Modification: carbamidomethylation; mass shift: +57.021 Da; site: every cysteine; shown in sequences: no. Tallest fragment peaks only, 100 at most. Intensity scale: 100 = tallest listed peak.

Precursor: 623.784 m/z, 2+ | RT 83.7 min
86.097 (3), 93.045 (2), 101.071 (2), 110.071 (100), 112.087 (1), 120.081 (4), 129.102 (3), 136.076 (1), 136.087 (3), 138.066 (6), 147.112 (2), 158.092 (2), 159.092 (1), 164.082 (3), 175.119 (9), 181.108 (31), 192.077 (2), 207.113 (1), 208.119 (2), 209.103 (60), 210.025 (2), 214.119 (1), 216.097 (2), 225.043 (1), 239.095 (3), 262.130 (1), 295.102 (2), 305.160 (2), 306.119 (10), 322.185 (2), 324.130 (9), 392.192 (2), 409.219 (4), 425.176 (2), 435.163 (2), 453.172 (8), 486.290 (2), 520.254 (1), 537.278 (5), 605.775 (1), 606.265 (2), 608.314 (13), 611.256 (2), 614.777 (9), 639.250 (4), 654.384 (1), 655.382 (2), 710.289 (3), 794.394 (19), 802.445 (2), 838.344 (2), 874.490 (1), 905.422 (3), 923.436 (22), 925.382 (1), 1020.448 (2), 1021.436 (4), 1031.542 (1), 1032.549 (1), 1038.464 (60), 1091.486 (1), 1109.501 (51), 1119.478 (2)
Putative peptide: HADEWAQSFR [0.99]
Intensity explained: 89%; Bond coverage: 9 of 9; Taxon: Drosophila melanogaster; Measured neutral mass: 1245.553 Da
Assignments:
101.071,Q immonium
110.071,H immonium
112.087,R-NH3 immonium
120.081,F immonium
158.092,y1-NH3
159.092,W immonium
175.119,y1
181.108,a2
209.103,b2
216.097,int(QS)
305.160,y2-NH3
306.119,b3-H2O
322.185,y2
324.130,b3
392.192,y3-NH3
409.219,y3
425.176,a4
435.163,b4-H2O
453.172,b4
520.254,y4-NH3
537.278,y4
608.314,y5
611.256,a5
614.777,precursor-H2O++
639.250,b5
710.289,b6
794.394,y6
838.344,b7
905.422,y7-H2O
923.436,y7
925.382,b8
1020.448,y8-H2O
1021.436,y8-NH3
1038.464,y8
1091.486,y9-H2O
1109.501,y9

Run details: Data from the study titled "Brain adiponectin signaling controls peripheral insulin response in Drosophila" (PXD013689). Material from Drosophila melanogaster was analysed. Sample details: material: whole larvae lysate; extract: anti-Myc immunoprecipitation. The peptides come from proteins digested with trypsin. Measured on Q Exactive.